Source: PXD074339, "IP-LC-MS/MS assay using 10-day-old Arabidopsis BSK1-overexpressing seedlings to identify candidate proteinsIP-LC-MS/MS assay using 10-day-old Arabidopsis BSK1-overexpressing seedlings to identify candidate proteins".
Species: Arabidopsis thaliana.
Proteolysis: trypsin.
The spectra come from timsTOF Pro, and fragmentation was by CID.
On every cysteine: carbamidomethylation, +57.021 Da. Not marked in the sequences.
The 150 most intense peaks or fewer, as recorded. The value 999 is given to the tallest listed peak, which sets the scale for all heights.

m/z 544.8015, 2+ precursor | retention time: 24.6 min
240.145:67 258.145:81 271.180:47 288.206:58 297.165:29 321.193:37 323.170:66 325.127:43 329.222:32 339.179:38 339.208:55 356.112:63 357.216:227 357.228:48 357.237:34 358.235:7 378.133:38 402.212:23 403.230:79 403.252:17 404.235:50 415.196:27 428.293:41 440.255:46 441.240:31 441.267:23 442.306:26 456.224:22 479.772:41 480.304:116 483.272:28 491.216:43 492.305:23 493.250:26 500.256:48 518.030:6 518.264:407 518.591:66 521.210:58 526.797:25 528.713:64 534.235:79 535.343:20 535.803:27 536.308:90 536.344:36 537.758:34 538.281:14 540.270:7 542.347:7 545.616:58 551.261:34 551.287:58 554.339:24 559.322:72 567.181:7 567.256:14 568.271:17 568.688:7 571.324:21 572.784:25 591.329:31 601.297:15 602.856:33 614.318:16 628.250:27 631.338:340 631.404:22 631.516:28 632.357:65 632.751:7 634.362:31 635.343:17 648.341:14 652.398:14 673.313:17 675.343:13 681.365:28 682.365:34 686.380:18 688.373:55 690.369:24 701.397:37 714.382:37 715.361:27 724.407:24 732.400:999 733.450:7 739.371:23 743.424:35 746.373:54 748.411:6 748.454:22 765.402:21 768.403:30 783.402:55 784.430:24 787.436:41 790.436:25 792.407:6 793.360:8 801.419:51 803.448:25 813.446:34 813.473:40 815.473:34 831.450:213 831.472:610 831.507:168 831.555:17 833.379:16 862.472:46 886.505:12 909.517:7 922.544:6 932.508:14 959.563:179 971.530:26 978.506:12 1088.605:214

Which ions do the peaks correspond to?
- 288.21: y(2) +LR
- 403.23: y(3) +D
- 518.26: y(4) +D
- 631.34: y(5) +I
- 732.40: y(6) +T
- 831.45: y(7) +V
- 959.56: y(8) +K
- 258.15: b(2) +EK
- 357.22: b(3) +V
- 686.38: b(6) +TID
- 801.42: b(7) +D
- 271.18: y(2)-NH3
- 500.26: y(4)-H2O
- 614.32: y(5)-NH3
- 714.38: y(6)-H2O
- 715.36: y(6)-NH3
- 813.45: y(7)-H2O
- 339.21: b(3)-H2O
- 440.26: b(4)-H2O
- 441.24: b(4)-NH3
- 783.40: b(7)-H2O
- 329.22: a(3)
- 535.80: prec-H2O^2
- 1088.61: prec
- 442.31: int. KVTI

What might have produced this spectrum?
EKVTIDDLR (99%)

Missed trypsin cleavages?
1 found, after K2.

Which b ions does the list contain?
b2, b3, b6 and b7.